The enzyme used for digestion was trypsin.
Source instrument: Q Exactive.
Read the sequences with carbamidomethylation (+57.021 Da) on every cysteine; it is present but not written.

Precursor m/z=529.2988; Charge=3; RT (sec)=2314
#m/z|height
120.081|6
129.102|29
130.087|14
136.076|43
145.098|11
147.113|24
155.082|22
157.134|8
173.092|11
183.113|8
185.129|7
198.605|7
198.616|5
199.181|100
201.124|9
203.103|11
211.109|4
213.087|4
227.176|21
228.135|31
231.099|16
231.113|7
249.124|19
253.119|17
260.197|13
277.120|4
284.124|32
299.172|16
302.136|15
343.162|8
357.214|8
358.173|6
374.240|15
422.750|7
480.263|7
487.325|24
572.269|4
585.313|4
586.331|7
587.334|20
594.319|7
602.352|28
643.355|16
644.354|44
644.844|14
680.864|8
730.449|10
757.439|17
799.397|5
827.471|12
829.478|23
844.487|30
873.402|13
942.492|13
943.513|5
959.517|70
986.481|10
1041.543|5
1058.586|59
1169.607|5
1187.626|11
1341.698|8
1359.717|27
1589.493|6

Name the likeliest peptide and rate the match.
IIATEVDNKDINLK
Confidence: 0.99
Close rivals: none

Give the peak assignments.
- y1+ +K, 147.113
- y2+ +L, 260.197
- y3+ +N, 374.240
- y4+ +I, 487.325
- y5+ +D, 602.352
- y6+ +K, 730.449
- y7+ +N, 844.487
- y7++, 422.750
- y8+ +D, 959.517
- y8++, 480.263
- y9+ +V, 1058.586
- y10+ +E, 1187.626
- y10++, 594.319
- y11++ +T, 644.844
- y12+ +A, 1359.717
- b2+ +II, 227.176
- y1-H2O+, 129.102
- y1-NH3+, 130.087
- y3-NH3+, 357.214
- y7-NH3+, 827.471
- y8-NH3+, 942.492
- y12-H2O+, 1341.698
- a2+, 199.181
- internal-AT-CO, 145.098
- internal-AT-H2O, 155.082
- internal-IA-CO, 157.134
- internal-AT, 173.092
- internal-IA, 185.129
- internal-TE-CO, 203.103
- internal-TE-H2O, 213.087
- internal-IN, 228.135
- internal-TE, 231.099
- internal-ATE-H2O, 284.124
- internal-ATE, 302.136
- internal-DIN, 343.162
- internal-DNK, 358.173

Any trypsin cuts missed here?
1, C-terminal to K9.

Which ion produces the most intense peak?
Peak at m/z 199.181, assigned a2+: the first 2 residues (II), charge 1+, minus CO.

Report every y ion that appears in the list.
y1, y2, y3, y4, y5, y6, y7, y8, y9, y10, y11 and y12.